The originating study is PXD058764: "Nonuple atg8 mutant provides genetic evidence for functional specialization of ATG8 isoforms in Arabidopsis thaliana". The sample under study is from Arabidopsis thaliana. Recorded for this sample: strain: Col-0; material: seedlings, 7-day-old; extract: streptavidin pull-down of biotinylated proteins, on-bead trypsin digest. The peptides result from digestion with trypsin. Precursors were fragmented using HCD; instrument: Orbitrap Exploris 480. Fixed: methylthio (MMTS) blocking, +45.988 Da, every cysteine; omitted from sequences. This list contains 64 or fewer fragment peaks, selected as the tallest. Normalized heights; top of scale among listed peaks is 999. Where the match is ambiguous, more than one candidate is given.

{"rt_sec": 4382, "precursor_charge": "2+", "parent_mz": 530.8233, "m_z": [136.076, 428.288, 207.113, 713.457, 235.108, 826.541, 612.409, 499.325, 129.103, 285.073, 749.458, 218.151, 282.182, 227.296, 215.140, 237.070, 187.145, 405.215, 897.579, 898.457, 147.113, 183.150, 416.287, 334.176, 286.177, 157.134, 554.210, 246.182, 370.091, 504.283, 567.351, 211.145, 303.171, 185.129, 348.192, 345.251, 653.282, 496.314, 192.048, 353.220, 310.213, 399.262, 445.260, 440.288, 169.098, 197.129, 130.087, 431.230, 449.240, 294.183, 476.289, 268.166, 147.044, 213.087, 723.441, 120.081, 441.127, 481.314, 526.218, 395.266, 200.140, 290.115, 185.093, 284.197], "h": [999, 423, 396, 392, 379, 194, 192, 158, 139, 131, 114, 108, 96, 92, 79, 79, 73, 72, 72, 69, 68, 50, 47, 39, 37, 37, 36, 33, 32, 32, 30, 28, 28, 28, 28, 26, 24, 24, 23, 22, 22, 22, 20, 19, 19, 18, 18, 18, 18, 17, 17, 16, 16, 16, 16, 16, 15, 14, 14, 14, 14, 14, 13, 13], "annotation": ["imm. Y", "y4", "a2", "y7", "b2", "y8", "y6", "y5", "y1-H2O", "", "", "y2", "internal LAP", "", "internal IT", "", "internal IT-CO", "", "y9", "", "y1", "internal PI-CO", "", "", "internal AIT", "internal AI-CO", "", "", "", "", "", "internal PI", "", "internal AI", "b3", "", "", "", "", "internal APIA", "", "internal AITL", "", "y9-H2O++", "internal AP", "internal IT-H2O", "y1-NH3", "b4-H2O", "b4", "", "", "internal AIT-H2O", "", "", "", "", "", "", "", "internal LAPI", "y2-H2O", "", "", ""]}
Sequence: YAITLAPIAK (0.99)
Elemental formula: C51H85N11O13
Precursor mass error: -0.7 ppm
Matched intensity: 78%
Source protein: H/ACA ribonucleoprotein complex subunit 2-like protein (At5g08180, Q9LEY9)
Protein's organism: Arabidopsis thaliana
Observed mass: 1059.632 Da
Residues the ladder does not order: P7-I8